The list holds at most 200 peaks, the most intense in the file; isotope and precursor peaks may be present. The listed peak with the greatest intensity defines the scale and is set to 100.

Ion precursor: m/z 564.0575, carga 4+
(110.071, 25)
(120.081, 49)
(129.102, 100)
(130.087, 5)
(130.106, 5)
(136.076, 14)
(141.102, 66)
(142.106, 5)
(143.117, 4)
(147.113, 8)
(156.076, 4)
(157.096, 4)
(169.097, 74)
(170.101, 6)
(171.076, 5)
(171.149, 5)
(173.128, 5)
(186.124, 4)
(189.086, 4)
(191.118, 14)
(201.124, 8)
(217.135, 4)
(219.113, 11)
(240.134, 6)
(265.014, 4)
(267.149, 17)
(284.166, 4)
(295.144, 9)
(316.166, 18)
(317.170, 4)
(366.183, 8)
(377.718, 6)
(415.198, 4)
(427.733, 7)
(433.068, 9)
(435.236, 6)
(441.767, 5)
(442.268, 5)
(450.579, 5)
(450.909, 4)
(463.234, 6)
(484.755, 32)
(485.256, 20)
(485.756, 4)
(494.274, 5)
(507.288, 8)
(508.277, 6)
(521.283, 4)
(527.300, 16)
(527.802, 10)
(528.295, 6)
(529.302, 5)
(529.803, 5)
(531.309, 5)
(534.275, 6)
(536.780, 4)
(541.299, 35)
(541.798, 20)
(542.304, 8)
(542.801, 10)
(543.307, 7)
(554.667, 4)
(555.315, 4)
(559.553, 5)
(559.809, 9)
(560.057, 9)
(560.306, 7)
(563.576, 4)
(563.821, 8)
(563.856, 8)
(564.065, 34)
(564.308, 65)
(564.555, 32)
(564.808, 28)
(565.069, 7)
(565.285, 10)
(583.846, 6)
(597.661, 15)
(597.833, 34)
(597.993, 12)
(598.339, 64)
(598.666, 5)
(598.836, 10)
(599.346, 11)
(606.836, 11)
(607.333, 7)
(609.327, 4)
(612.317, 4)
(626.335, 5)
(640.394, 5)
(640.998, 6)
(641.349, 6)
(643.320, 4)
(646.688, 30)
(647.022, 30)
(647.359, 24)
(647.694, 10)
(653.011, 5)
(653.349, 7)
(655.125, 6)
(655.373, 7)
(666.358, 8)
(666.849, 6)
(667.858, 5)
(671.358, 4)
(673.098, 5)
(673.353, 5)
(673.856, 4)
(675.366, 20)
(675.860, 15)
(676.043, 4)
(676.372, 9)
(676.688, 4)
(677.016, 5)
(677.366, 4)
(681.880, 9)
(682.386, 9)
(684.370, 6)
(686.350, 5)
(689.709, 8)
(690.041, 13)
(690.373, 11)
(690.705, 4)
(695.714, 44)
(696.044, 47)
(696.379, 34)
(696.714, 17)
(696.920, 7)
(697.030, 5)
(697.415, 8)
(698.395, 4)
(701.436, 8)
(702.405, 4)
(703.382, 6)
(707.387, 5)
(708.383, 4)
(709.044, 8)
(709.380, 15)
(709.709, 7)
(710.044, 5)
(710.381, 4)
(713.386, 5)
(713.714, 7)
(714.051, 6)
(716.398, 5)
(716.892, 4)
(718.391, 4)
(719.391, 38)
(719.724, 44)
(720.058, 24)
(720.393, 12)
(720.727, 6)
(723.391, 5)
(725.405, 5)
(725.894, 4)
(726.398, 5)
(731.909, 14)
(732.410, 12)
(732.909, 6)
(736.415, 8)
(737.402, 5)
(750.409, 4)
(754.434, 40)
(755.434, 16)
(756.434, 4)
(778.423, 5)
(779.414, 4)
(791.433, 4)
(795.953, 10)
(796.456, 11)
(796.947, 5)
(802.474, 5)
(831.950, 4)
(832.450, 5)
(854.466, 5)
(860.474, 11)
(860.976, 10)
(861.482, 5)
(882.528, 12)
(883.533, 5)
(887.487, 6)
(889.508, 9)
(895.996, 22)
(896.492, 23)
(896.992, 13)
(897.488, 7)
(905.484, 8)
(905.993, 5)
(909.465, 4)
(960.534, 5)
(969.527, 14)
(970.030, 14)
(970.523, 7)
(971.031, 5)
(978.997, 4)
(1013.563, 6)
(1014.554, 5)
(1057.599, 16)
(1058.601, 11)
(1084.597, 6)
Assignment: PAFFAEKLHQAMKGVGTRHK - confident
Chemical formula: C102H161N31O25S | Theoretical neutral mass: 2252.2001 Da | Cleavages seen: 16 of 19 | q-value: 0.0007 | Order taken from the database: G16-H19
Annotation:
- 110.071: imm H
- 120.081: imm F
- 129.102: y1-H2O
- 130.087: y1-NH3
- 130.106: y1-H2O 13C
- 141.102: a2
- 142.106: a2 13C
- 147.113: y1
- 157.096: internal GV
- 169.097: b2
- 170.101: b2 13C
- 186.124: internal KG
- 191.118: internal AF-CO
- 219.113: internal AF
- 267.149: y2-NH3
- 295.144: internal FF
- 316.166: b3
- 317.170: b3 13C
- 366.183: internal AFF
- 377.718: y7^2
- 435.236: a4
- 441.767: y8^2
- 442.268: internal AEKL
- 450.579: y12^3
- 463.234: b4
- 507.288: y9^2
- 521.283: b9^2
- 534.275: b5
- 559.553: precursor-H2O^4
- 597.661: y16^3
- 597.833: y11-H2O^2
- 597.993: y16^3 13C
- 598.339: y5
- 599.346: y5 13C
- 606.836: y11^2
- 607.333: y11^2 13C
- 612.317: b11-NH3^2
- 646.688: y17^3
- 647.022: y17^3 13C
- 647.359: y17^3 13C2
- 647.694: y17^3 13C3
- 666.358: y12-H2O^2
- 666.849: y12-NH3^2
- 675.366: y12^2
- 686.350: b12^2
- 695.714: y18^3
- 696.044: y18^3 13C
- 696.379: y18^3 13C2
- 696.714: y18^3 13C3
- 697.415: y6
- 719.391: y19^3
- 719.724: y19^3 13C
- 720.058: y19^3 13C2
- 720.393: y19^3 13C3
- 723.391: y13-NH3^2
- 731.909: y13^2
- 732.410: y13^2 13C
- 732.909: y13^2 13C2
- 736.415: y7-H2O
- 737.402: y7-NH3
- 754.434: y7
- 755.434: y7 13C
- 756.434: y7 13C2
- 795.953: y14^2
- 796.456: y14^2 13C
- 860.474: y15^2
- 860.976: y15^2 13C
- 861.482: y15^2 13C2
- 882.528: y8
- 883.533: y8 13C
- 887.487: y16-NH3^2
- 895.996: y16^2
- 896.492: y16^2 13C
- 896.992: y16^2 13C2
- 897.488: y16^2 13C3
- 960.534: y17-H2O^2
- 969.527: y17^2
- 970.030: y17^2 13C
- 970.523: y17^2 13C2
- 971.031: y17^2 13C3
- 1013.563: y9
- 1084.597: y10
Probably co-isolated: RDGRGALQNIIPASTGAAKAVGK, charge 4, m/z 563.57; its peaks: b4 485.256, y8 701.436, b7 726.398, y9 802.474, b8 854.466, y10 889.508, y12 1057.599

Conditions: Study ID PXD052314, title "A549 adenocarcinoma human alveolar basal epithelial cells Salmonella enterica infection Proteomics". The study's record names Escherichia coli and Homo sapiens. The sample: strain: A549; material: cells. Digestion: none; peptides measured without protease treatment. Spectra were acquired by HCD fragmentation; the instrument was Orbitrap Exploris 480.